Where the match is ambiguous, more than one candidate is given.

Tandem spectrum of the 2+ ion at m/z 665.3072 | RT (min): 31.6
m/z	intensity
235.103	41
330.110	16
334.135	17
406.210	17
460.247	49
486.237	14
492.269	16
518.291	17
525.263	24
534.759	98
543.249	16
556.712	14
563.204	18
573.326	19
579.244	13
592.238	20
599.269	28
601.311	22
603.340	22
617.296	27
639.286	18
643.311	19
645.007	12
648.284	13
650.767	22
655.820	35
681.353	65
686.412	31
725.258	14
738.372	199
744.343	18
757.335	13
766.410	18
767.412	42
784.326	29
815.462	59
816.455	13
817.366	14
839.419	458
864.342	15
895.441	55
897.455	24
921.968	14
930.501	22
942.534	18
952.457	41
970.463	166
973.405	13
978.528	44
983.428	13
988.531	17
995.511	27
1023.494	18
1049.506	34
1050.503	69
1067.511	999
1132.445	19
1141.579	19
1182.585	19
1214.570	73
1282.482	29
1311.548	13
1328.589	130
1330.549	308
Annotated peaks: y4 518.291; y5 681.353; y6 738.372; y7 839.419; y8 970.463; y9 1067.511; y10 1214.570; b5 592.238; y8-H2O 952.457; y9-H2O 1049.506; a2 235.103
Top hit: DFPMTGYTEIR
Confidence in the match: 99%
Modifications: none; Molecular formula: C59H88N14O19S; Matched intensity: 56%; Bonds covered: 7 of 10; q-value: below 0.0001; From protein: NADH:ubiquinone oxidoreductase 30kDa subunit domain-containing protein (PDIGIT_LOCUS3406, A0A9W4XRR6); Position in protein: 219-229; Species: Periconia digitata; Order not fixed by the main ion series: T8-R11

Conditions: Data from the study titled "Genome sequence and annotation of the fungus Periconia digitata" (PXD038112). The sample was obtained from Periconia digitata. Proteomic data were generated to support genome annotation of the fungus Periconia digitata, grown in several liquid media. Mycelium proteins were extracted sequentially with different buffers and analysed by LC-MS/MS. Experimental condition: strain: Y3 (CNCM I-4278); material: mycelium. Peptides were generated by digestion with trypsin. Source instrument: timsTOF Pro.